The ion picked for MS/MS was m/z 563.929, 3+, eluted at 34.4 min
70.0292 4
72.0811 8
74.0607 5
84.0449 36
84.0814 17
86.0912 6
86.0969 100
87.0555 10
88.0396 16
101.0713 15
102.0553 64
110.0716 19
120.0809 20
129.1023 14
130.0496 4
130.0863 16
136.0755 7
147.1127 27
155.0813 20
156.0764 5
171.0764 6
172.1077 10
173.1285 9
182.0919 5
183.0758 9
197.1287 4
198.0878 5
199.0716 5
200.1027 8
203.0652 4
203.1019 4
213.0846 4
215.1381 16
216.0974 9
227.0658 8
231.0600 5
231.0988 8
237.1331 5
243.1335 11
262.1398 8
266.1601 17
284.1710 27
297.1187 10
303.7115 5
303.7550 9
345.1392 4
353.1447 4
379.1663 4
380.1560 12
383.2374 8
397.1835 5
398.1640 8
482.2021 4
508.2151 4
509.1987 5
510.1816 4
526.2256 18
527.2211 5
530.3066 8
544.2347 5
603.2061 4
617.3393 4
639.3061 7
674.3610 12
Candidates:
1. QANTELEDDGSFVHK | 99%
Share of listed intensity explained: 81%
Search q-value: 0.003
Protein: DNA-directed RNA polymerase subunit beta (rpoB, A0A3F3HHE0)
Observed mass: 1688.765 Da
Cleavage: one end was not made by the enzyme
Stretches of unproven order: Q1-A2, N3-E5, L6-D9
Explained peaks: immonium V 72.08; y1^2+ 74.06; immonium E-H2O 84.04; immonium K-NH3 84.08; immonium L/I 86.10; immonium N 87.06; immonium D 88.04; a1 101.07; immonium E 102.06; immonium H 110.07; immonium F 120.08; y1-H2O 129.10; y1-NH3 130.09; y1 147.11; a2 172.11; b2-H2O 182.09; b2-NH3 183.08; NT-H2O internal 198.09; b2 200.10; DD-CO internal 203.07; TE-CO internal 203.10; TE-H2O internal 213.08; EL-CO internal 215.14; NT internal 216.10; DD internal 231.06; TE internal 231.10; VH internal 237.13; EL internal 243.13; y2-H2O 266.16; y2 284.17; b3-NH3 297.12; NTE internal 345.14; y3 383.24; b4-H2O 397.18; b4-NH3 398.16; b5-H2O 526.23; y4 530.31; b5 544.23; y5 617.34; b6-H2O 639.31; y6 674.36

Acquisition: Organism: Fructobacillus tropaeoli. Recorded for this sample: strain: CRL 2034; material: cell-free extract; medium: MRSf; time: 24 h growth; extract: size-exclusion chromatography selenium peak fraction, trypsin digest. Proteins were cut into peptides with trypsin. The fragmentation method was HCD, and the measurements were made on Q Exactive HF.